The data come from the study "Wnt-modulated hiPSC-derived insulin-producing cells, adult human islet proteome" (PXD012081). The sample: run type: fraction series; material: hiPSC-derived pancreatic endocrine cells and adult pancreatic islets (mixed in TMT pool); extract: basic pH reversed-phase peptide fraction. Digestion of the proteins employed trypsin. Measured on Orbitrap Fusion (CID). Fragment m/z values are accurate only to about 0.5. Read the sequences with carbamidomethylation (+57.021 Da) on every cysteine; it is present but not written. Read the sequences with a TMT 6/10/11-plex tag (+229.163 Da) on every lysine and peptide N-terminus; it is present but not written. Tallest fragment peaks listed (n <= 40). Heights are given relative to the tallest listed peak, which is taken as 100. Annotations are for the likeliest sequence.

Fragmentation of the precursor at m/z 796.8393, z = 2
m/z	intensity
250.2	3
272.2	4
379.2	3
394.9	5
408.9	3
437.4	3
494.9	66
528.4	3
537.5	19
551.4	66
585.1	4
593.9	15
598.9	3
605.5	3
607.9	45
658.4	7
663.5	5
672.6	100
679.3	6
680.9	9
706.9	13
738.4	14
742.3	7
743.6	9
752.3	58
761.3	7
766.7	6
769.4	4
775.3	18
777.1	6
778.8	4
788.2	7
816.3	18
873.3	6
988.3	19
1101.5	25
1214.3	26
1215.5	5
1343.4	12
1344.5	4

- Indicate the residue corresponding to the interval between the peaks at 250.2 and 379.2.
  The two peaks differ by 129.0; this matches glutamate (E), residue mass 129.0.

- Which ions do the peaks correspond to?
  {"250.2": "y2", "379.2": "y3", "494.9": "b6++", "537.5": "y9++", "551.4": "b7++", "607.9": "b8++", "672.6": "b9++", "679.3": "b3", "743.6": "b10-H2O++", "752.3": "b10++", "816.3": "b4", "873.3": "b5", "988.3": "b6", "1101.5": "b7", "1214.3": "b8", "1215.5": "b8 M+1", "1343.4": "b9", "1344.5": "b9 M+1"}

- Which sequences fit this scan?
  ECCHGDLLECA (almost certain, 99%)

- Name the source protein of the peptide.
  Albumin (ALB, P02768), residues 268 to 278 (shared; other genes: 1).